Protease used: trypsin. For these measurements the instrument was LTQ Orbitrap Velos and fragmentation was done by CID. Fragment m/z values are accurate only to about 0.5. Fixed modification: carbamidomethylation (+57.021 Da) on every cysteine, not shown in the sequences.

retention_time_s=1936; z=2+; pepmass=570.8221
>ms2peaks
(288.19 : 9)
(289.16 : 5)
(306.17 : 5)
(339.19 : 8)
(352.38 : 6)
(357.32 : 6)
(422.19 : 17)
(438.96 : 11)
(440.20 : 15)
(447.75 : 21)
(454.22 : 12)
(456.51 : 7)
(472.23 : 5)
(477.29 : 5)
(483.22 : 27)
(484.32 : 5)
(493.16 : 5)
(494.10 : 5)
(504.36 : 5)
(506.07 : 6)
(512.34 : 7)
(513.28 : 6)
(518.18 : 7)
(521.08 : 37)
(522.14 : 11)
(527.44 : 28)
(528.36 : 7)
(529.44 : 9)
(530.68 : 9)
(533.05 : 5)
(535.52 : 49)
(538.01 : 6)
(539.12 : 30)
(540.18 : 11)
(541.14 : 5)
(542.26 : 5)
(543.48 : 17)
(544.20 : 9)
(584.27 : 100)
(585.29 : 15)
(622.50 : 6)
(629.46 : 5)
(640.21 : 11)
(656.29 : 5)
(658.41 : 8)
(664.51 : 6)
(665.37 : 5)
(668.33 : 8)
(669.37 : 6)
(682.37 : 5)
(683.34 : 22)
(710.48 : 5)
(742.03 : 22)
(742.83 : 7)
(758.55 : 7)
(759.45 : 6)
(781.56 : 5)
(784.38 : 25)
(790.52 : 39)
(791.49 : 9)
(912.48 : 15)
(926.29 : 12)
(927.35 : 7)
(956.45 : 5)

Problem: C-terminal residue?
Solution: The residue is lysine (K).

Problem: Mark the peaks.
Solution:
  339.19 b3-18
  440.20 b4-18
  483.22 y4
  484.32 y4 13C
  539.12 b5-18
  584.27 y5
  585.29 y5 13C
  640.21 b6-18
  658.41 b6
  683.34 y6
  784.38 y7
  912.48 y8

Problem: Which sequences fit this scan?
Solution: EVQTVTSIQK[Label:13C(6)15N(2)]
Confidence in the match: firm

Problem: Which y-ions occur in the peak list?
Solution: y4, y5, y6, y7 and y8.

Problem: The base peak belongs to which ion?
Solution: The ion at m/z 584.27 is y5, corresponding to the last 5 residues (TSIQK), charge 1+.

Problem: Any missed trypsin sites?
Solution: No site was missed.

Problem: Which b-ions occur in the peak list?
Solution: b6.